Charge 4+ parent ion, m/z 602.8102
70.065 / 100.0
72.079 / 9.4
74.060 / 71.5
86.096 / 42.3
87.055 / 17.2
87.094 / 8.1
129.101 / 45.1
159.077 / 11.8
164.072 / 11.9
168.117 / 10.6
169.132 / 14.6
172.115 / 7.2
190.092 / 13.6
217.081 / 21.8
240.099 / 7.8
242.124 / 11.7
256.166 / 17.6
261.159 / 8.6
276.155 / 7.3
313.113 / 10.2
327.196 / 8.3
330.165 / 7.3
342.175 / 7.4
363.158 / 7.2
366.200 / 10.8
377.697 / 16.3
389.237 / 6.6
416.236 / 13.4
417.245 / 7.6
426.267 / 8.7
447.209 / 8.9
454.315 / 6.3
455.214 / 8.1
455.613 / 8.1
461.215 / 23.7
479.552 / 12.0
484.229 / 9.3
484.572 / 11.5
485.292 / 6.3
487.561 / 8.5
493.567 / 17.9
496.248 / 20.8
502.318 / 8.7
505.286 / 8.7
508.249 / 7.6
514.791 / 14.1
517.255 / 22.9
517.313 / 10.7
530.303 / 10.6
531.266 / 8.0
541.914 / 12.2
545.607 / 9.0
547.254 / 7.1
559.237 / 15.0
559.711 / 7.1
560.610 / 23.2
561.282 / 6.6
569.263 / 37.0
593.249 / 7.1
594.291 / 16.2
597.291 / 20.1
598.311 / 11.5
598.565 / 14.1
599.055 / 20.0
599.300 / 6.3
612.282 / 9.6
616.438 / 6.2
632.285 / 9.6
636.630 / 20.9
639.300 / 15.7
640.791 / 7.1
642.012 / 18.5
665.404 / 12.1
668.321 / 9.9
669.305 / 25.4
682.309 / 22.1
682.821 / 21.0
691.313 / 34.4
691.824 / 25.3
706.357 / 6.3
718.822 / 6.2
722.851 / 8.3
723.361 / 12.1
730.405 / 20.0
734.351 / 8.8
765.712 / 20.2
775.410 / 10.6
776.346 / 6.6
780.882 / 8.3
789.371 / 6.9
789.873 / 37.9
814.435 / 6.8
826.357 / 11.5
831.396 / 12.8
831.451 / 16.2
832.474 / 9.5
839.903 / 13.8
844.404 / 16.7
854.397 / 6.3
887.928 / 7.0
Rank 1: LC[Carbamidomethyl]QHFEALHSGTPVTNNLLEK
Chance of being right: 90%
Molecular formula: C105H166N30O33S
Calculated mass: 2407.1954 Da
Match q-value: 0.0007
Neutral mass: 2407.212 Da
Peak annotations:
* 70.065 = P immonium
* 74.060 = y1++
* 129.101 = y1-H2O
* 86.096 = L/I immonium
* 691.313 = b12++
* 461.215 = b12+++
* 682.309 = b12-H2O++
* 765.712 = y20+++
* 730.405 = y6
* 493.567 = b13+++
* 87.055 = N immonium
* 831.451 = y7
* 598.565 = prec-H2O++++ isotope
* 839.903 = b15++
* 416.236 = y7++
* 831.396 = b15-NH3++
* 598.311 = prec-H2O++++
* 632.285 = b11-NH3++
* 612.282 = b10++
* 72.079 = V immonium
* 502.318 = y4
* 505.286 = y9-H2O++
* 780.882 = b14-NH3++
* 342.175 = int NNL
* 276.155 = y2
* 640.791 = b11++
* 887.928 = b16-H2O++
* 789.371 = b14++
* 814.435 = y7-NH3
* 389.237 = y3
* 485.292 = y4-NH3

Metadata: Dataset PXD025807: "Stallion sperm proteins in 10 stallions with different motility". Sample source (organism): Equus caballus. For digestion, trypsin was used. Peptide fragmentation: CID.